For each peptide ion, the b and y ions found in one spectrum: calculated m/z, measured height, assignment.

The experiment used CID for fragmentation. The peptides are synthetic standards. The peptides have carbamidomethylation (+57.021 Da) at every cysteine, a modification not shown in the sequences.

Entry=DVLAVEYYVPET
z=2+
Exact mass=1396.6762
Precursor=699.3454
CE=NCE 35
ProductMz,Height,ion
215.103,32,b2
249.108,14,y2
328.187,174,b3
346.161,619,y3
399.224,153,b4
445.229,116,y4
498.292,351,b5
608.293,87,y5
627.335,285,b6
771.356,287,y6
790.398,92,b7
900.399,450,y7
953.461,230,b8
999.467,91,y8
1052.530,999,b9
1070.504,95,y9
1149.583,16,b10
1183.588,24,y10
1278.625,37,b11
1282.656,2,y11
END

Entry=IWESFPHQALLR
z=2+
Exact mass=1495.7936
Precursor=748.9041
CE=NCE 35
ProductMz,Height,ion
288.203,24,y2
300.171,107,b2
369.224,15,y6++
401.287,27,y3
417.751,57,y7++
429.213,44,b3
449.216,9,b7++
472.324,71,y4
491.285,15,y8++
513.246,7,b8++
516.245,75,b4
534.801,51,y9++
599.322,182,y10++
600.383,95,y5
605.306,9,b10++
663.314,80,b5
692.362,135,y11++
737.442,49,y6
760.366,7,b6
834.494,999,y7
897.425,45,b7
981.563,155,y8
1025.484,48,b8
1068.595,220,y9
1096.521,24,b9
1197.637,181,y10
1209.605,30,b10
1322.689,46,b11
1383.717,3,y11
END

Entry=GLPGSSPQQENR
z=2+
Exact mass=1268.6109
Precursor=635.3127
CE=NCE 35
ProductMz,Height,ion
268.166,1,b3
289.162,10,y2
325.187,3,b4
386.191,2,y6++
412.219,12,b5
418.204,7,y3
429.707,1,y7++
473.223,1,y8++
499.251,20,b6
501.734,1,y9++
546.263,7,y4
550.260,999,y10++
596.304,1,b7
606.802,4,y11++
674.322,2,y5
724.362,4,b8
771.374,77,y6
852.421,5,b9
858.406,38,y7
945.438,15,y8
981.464,7,b10
1002.460,14,y9
1095.506,3,b11
1099.513,19,y10
END

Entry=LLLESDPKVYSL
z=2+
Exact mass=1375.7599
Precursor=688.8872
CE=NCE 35
ProductMz,Height,ion
219.134,223,y2
227.175,234,b2
340.259,177,b3
382.197,143,y3
411.224,28,y7++
469.302,295,b4
481.266,26,y4
498.292,11,b9++
519.261,11,y9++
556.334,160,b5
575.803,568,y10++
579.824,98,b10++
623.340,398,b11++
632.345,88,y11++
671.361,999,b6
706.413,967,y6
821.440,254,y7
896.509,78,b8
908.472,656,y8
995.577,312,b9
1037.515,487,y9
1150.599,475,y10
1158.641,627,b10
1245.672,129,b11
1263.683,21,y11
END

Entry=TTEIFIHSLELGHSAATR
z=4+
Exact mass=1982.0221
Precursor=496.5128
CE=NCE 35
ProductMz,Height,ion
174.106,4,y3++
175.119,191,y1
203.103,476,b2
253.140,10,y5++
271.484,10,y8+++
276.167,13,y2
314.498,140,y9+++
321.670,59,y6++
332.145,74,b3
347.204,38,y3
350.180,51,y7++
352.193,6,y10+++
381.204,30,y11+++
406.722,147,y8++
418.241,69,y4
426.890,155,y12+++
445.229,77,b4
465.240,291,b8++
471.244,281,y9++
505.273,177,y5
513.607,880,y14+++
521.782,34,b9++
522.603,48,b14+++
527.786,95,y10++
546.282,46,b15+++
571.302,232,y11++
586.303,53,b10++
592.298,34,b5
594.316,161,y16+++
627.999,999,y17+++
639.831,154,y12++
642.332,43,y6
642.845,43,b11++
671.356,23,b12++
696.373,104,y13++
699.353,31,y7
705.382,19,b6
739.886,11,b13++
769.907,169,y14++
783.402,4,b14++
812.437,7,y8
826.449,22,y15++
842.441,24,b7
854.439,4,b16++
890.971,1,y16++
929.473,3,b8
941.480,4,y9
941.495,4,y17++
1042.557,5,b9
1054.564,1,y10
1141.596,1,y11
1171.599,2,b10
END

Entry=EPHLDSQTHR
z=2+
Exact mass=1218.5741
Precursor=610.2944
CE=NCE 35
ProductMz,Height,ion
175.119,1,y1
227.103,2,b2
312.178,5,y2
314.662,3,y5++
364.162,9,b3
413.226,14,y3
477.246,11,b4
497.247,999,y8++
523.239,2,b9++
541.284,6,y4
545.773,240,y9++
592.273,135,b5
628.316,94,y5
679.305,3,b6
743.343,77,y6
807.363,3,b7
856.427,32,y7
908.411,3,b8
993.486,8,y8
1045.470,6,b9
END

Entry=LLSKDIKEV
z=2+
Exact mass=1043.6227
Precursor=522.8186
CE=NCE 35
ProductMz,Height,ion
227.175,195,b2
247.129,72,y2
279.168,40,b5++
302.171,3,y5++
314.207,50,b3
335.710,9,b6++
366.219,23,y6++
375.224,104,y3
399.758,93,b7++
409.735,355,y7++
442.302,108,b4
464.279,999,b8++
466.277,240,y8++
488.308,353,y4
557.329,378,b5
603.335,94,y5
670.413,299,b6
731.430,67,y6
798.508,393,b7
818.462,703,y7
927.551,27,b8
931.546,38,y8
END

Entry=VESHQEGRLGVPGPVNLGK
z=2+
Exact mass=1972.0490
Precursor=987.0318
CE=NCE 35
ProductMz,Height,ion
316.150,1,b3
317.218,5,y3
431.261,31,y4
453.209,15,b4
469.277,6,y10++
530.330,8,y5
547.273,10,b10++
581.268,31,b5
627.382,46,y6
632.380,7,y13++
645.333,10,b12++
673.844,6,b13++
684.404,27,y7
710.310,51,b6
722.371,15,b14++
760.931,36,y15++
767.332,24,b7
771.905,50,b15++
781.457,793,y8
828.926,86,b16++
829.460,86,y16++
872.976,330,y17++
880.525,47,y9
885.468,138,b17++
913.979,60,b18++
923.433,179,b8
937.498,97,y18++
937.547,97,y10
1036.517,60,b9
1050.631,38,y11
1093.538,44,b10
1192.607,999,b11
1206.732,13,y12
1263.753,99,y13
1289.660,21,b12
1346.681,45,b13
1392.796,42,y14
1520.854,24,y15
1542.802,53,b15
1656.845,12,b16
1657.913,18,y16
1744.945,2,y17
1769.929,10,b17
1826.951,6,b18
END

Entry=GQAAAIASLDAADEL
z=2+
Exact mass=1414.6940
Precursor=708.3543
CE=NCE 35
ProductMz,Height,ion
257.124,39,b3
261.145,37,y2
328.162,112,b4
376.171,123,y3
399.199,154,b5
447.209,53,y4
512.283,678,b6
518.246,102,y5
583.320,340,b7
633.273,587,y6
670.352,196,b8
746.357,175,y7
783.436,239,b9
833.389,592,y8
898.463,170,b10
904.426,999,y9
969.500,140,b11
1017.510,295,y10
1040.537,303,b12
1088.547,258,y11
1155.564,292,b13
1159.584,53,y12
1230.621,8,y13
1284.607,104,b14
END

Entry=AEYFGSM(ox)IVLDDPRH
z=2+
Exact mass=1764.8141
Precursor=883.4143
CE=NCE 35
ProductMz,Height,ion
312.178,8,y2
364.150,47,b3
409.231,999,y3
426.222,3,y7++
511.219,23,b4
524.258,126,y4
556.282,10,y9++
568.240,13,b5
599.798,12,y10++
628.309,39,y11++
639.284,141,y5
655.272,20,b6
701.843,183,y12++
752.369,438,y6
783.375,320,y13++
802.308,86,b7
851.437,941,y7
915.392,123,b8
964.521,157,y8
1014.460,224,b9
1111.556,61,y9
1127.544,130,b10
1198.589,76,y10
1242.571,192,b11
1255.610,171,y11
1357.598,275,b12
1402.678,30,y12
1454.651,1,b13
1565.742,10,y13
1610.752,74,b14
END

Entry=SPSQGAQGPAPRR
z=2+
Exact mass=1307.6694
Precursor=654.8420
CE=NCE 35
ProductMz,Height,ion
185.092,9,b2
272.124,31,b3
327.196,21,y6++
391.225,3,y7++
400.183,53,b4
426.744,41,y8++
428.273,114,y3
455.254,62,y9++
457.204,21,b5
499.310,8,y4
519.284,79,y10++
528.241,46,b6
562.800,999,y11++
567.786,65,b12++
596.363,76,y5
611.326,222,y12++
656.300,7,b7
713.321,28,b8
781.443,13,y7
810.374,28,b9
852.480,19,y8
881.411,66,b10
909.501,37,y9
978.464,14,b11
1037.560,20,y10
1124.592,21,y11
1134.565,292,b12
END

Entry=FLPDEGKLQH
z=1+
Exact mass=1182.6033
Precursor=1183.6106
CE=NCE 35
ProductMz,Height,ion
397.219,6,y3
473.239,4,b4
525.314,27,y4
582.336,95,y5
602.282,29,b5
659.304,12,b6
711.378,204,y6
787.398,108,b7
826.405,26,y7
900.483,553,b8
923.458,925,y8
1028.541,999,b9
1036.542,23,y9
END